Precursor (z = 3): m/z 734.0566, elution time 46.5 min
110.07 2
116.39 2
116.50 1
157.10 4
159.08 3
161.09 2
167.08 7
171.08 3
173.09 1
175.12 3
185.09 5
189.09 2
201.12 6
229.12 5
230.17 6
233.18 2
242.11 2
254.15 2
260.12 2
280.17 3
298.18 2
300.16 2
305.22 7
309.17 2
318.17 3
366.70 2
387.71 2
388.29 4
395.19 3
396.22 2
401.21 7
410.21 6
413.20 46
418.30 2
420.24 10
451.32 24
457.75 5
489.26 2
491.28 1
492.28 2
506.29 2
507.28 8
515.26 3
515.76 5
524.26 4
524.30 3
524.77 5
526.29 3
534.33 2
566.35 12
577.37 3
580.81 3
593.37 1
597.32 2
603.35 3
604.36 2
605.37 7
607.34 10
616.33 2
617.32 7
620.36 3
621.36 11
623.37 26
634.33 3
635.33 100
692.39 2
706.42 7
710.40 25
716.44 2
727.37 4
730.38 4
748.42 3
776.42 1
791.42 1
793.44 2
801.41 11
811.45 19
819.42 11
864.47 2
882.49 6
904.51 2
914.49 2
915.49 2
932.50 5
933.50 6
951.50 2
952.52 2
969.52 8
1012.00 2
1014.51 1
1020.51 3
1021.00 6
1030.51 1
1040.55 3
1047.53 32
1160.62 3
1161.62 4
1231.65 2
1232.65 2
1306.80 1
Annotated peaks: 451.32 y1 +K(+304.21), 566.35 y2 +D, 623.37 y3 +G, 710.40 y4 +S, 811.45 y5 +T, 882.49 y6 +A, 969.52 y7 +S, 1040.55 y8 +A, 420.24 b1 +(+304.21)-D, 507.28 b2 +S, 635.33 b3 +Q, 819.42 b5 +PS, 932.50 b6 +L, 1047.53 b7 +D, 1160.62 b8 +L, 1231.65 b9 +A, 692.39 y4-H2O, 793.44 y5-H2O, 864.47 y6-H2O, 489.26 b2-H2O, 617.32 b3-H2O, 801.41 b5-H2O, 914.49 b6-H2O, 1030.51 b7-NH3, 607.34 a3, 791.42 a5, 904.51 a6, 157.10 internal-PS-CO, 159.08 internal-AS, 161.09 internal-TS-CO, 167.08 internal-PS-H2O, 171.08 internal-TS-H2O, 173.09 internal-AT, 185.09 internal-PS, 189.09 internal-TS, 201.12 internal-SL, 229.12 internal-LD, 242.11 internal-SAT-H2O, 260.12 internal-SAT, 280.17 internal-PSL-H2O, 298.18 internal-PSL, 300.16 internal-DLA, 413.20 internal-PSLD, 526.29 internal-PSLDL, 597.32 internal-PSLDLA, 305.22 cleaved tag, 1161.62 b8 13C, 1232.65 b9 13C
Rank 1: (+304.21)-DSQPSLDLASATSGDK(+304.21)
Reliability: firm
PTMs: a TMTpro tag on the N-terminus and a TMTpro tag on K16; Precursor error: -1.6 ppm; Share of listed intensity explained: 73%; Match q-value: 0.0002; Protein's organism: Homo sapiens; Measured neutral mass: 2199.148 Da; Order taken from the database: P4-S5

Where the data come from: The sample was taken from Homo sapiens. Recorded for this sample: material: cells. Peptides were produced with trypsin as the protease. Fragmentation | HCD.